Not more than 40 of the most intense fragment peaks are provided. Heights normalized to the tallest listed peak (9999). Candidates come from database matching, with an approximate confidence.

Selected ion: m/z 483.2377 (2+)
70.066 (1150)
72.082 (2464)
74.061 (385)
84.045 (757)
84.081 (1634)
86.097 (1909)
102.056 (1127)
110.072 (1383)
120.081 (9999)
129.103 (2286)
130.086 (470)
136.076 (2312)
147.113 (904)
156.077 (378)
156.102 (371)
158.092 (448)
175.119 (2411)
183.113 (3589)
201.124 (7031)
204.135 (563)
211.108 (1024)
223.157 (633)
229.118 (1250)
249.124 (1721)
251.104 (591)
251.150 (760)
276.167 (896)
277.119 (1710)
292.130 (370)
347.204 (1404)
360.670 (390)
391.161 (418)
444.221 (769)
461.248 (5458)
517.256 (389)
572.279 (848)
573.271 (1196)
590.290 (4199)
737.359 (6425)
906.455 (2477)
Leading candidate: EVFENATR
ID confidence: near certain
Molecular formula: C41H64N12O15
Precursor error: -0.6 ppm
Explained intensity: 69%
Protein: RHO1 protein (SMACR_06239, A0A8S8ZPP4)
Taxon: Sordaria macrospora
Fragment assignments: 72.082: V immonium | 74.061: T immonium | 84.045: E-18 immonium | 102.056: a1 | 120.081: F immonium | 158.092: y1-17 | 175.119: y1 | 201.124: a2 | 211.108: b2-18 | 229.118: b2 | 249.124: internal FE-28 | 276.167: y2 | 277.119: internal FE | 347.204: y3 | 360.670: y6-17^2 | 391.161: internal FEN | 444.221: y4-17 | 461.248: y4 | 572.279: y5-18 | 590.290: y5 | 737.359: y6

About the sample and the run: The sample material stems from Sordaria macrospora. Experimental condition: material: mycelium; medium: Sordaria Westergaard's medium with 50 nM biotin and 40 mg/L arginine; time: 4 days growth; treatment: biotin boost 10 µM, 30 min; extract: biotin affinity purification (Strep-Tactin). Enzyme used for proteolysis: trypsin. Instrument = Q Exactive HF. Fragment peaks have been charge-reduced to 1+ wherever their charge could be determined.